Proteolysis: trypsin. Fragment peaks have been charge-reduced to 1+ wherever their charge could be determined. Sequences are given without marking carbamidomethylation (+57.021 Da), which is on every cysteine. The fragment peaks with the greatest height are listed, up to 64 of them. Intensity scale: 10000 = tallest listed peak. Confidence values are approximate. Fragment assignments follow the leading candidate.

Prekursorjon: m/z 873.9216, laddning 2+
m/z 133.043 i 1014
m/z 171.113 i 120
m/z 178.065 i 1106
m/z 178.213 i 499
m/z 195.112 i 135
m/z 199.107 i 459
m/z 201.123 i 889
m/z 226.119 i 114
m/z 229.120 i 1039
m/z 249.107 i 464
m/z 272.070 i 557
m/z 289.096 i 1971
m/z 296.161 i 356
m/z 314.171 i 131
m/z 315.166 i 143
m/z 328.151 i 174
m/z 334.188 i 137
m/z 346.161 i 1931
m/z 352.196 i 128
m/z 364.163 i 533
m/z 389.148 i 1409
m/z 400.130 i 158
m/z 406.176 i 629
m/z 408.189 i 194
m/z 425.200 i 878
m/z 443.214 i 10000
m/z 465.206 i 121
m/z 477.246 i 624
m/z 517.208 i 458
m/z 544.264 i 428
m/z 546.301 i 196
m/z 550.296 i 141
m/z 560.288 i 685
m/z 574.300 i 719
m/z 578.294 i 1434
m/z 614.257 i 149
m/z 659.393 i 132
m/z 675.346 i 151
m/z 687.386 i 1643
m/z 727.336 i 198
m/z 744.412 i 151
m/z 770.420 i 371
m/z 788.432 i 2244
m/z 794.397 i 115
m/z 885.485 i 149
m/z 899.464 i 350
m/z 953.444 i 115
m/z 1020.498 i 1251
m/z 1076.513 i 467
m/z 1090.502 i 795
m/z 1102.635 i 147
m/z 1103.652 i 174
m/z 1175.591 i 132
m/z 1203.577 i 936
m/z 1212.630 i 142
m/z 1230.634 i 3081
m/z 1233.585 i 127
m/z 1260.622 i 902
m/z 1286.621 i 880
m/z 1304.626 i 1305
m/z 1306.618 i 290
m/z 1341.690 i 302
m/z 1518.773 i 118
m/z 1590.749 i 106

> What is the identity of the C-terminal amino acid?
That is glutamate (E).

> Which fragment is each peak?
- y2, 249.107
- y3, 346.161
- y4, 443.214
- y5, 544.264
- y7, 794.397
- y9, 1020.498
- y11, 1230.634
- b2, 229.120
- b3, 389.148
- b4, 517.208
- b5, 614.257
- b6, 727.336
- b8, 953.444
- b9, 1090.502
- b10, 1203.577
- b11, 1304.626
- y3-H2O, 328.151
- y4-H2O, 425.200
- y11-H2O, 1212.630
- y12-NH3, 1341.690
- b11-H2O, 1286.621
- a2, 201.123
- a10, 1175.591
- int(TP-CO), 171.113
- int(PP), 195.112
- int(TP), 199.107
- int(QP), 226.119
- int(CQ), 289.096
- int(TPP), 296.161
- int(HIT-H2O), 334.188
- int(HIT), 352.196
- int(PEH), 364.163
- int(LPEH), 477.246
- int(PLPEH), 574.300
- int(PEHIT), 578.294
- int(PEHITP), 675.346
- int(PLPEHI), 687.386
- imm. C(cam), 133.043

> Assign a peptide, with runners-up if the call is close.
1. VECQPLPEHITPPTE, probability 0.99

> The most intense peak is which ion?
The ion observed at m/z 443.214 is y4. It represents the last 4 residues (PPTE), charge 1+.

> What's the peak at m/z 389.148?
The ion b3 gives the peak at m/z 389.148; it corresponds to the first 3 residues (VEC), charge 1+.